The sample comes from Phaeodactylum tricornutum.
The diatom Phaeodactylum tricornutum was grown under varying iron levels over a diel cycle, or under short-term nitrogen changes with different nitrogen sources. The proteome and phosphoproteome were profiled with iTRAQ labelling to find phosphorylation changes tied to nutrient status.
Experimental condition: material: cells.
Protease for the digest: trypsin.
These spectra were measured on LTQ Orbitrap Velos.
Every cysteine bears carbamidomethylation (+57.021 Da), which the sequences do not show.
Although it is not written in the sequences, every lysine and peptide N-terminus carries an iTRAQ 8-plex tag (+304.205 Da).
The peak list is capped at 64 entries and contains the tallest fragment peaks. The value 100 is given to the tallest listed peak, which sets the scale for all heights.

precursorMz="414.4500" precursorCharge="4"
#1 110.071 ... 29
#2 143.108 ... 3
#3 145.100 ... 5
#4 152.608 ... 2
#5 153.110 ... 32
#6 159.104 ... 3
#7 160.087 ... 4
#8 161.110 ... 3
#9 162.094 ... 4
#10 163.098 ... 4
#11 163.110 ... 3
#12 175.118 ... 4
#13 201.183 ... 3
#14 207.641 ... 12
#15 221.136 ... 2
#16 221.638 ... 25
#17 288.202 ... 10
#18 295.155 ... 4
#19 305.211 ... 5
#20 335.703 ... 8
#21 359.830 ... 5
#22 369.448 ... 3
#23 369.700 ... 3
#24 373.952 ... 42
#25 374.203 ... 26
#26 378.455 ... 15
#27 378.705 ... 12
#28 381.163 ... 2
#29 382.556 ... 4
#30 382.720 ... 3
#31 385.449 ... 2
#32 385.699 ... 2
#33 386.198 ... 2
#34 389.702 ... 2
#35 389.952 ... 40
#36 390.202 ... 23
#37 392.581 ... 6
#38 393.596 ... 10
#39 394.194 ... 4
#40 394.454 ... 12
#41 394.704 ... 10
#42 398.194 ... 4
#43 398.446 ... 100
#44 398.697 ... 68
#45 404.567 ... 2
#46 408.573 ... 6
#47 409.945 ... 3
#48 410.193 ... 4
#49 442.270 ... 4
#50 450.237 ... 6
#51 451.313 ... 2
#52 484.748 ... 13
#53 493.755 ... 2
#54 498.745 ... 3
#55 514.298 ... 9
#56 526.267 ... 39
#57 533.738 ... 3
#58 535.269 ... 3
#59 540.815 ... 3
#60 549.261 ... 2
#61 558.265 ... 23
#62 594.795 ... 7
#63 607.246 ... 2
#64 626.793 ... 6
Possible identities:
- HM(ox)S(ph)NDRPELR: 0.90
Chemical formula: C57[13C]7H108N22[15N]O24PS | Calculated monoisotopic mass: 1653.7601 Da | Protein: ATP-grasp domain-containing protein (PHATRDRAFT_37283, B7G2N1) | Location: 559-568 | Protein's organism: Phaeodactylum tricornutum | Order not shown by the fragments: N4-D5, P7-E8
Peak labels:
mz,ion
398.446,parent-CH4SO^4+
398.697,parent-CH4SO^4+ 13C
389.952,parent-H3PO4^4+
110.071,imm H
221.638,b(1)^2+
390.202,parent-H3PO4^4+ 13C
558.265,y(9)-H3PO4^2+
484.748,y(8)-H3PO4^2+
288.202,y(2)
514.298,y(4)
335.703,y(5)^2+
450.237,y(7)^2+
305.211,intact tag
442.270,b(1)
175.118,y(1)
295.155,b(2)^2+
410.193,parent-NH3^4+
409.945,parent-H2O^4+
533.738,y(8)^2+
381.163,b(6)^3+
607.246,y(9)^2+